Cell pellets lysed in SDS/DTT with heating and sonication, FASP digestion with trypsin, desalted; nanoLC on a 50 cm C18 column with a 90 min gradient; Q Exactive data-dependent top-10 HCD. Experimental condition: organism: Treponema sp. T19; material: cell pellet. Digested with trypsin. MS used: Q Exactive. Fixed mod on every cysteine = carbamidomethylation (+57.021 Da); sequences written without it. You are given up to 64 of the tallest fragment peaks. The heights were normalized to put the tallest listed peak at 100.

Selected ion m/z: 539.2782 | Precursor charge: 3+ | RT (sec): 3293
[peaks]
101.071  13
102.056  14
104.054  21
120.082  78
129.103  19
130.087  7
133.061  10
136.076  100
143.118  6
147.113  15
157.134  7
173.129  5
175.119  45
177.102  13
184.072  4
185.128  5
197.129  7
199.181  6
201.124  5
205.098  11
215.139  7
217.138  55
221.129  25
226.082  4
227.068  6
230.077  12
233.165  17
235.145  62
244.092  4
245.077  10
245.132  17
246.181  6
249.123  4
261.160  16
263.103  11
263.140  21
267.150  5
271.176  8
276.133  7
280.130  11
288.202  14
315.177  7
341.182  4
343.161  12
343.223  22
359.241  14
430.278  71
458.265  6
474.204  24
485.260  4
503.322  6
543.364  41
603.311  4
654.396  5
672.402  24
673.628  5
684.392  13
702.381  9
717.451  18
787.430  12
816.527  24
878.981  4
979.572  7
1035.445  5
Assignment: MINDLNQDELAAIR
Est. probability: 0.99
Chemical formula: C67H114N20O24S | Calculated monoisotopic mass: 1614.8036 Da | Explained intensity: 37% | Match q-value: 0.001 | Protein: Small ribosomal subunit protein uS13 (rpsM, A0AA87NNQ0) | Neutral mass: 1614.813 Da
Matched peaks:
Q immonium: 101.07
E immonium: 102.06
M immonium: 104.05
y1+: 175.12
a2+: 217.14
b2+: 245.13
y2-NH3+: 271.18
y2+: 288.20
internal-IND: 343.16
y3+: 359.24
y4+: 430.28
b4+: 474.20
y5+: 543.36
y6-H2O+: 654.40
y6+: 672.40
y7+: 787.43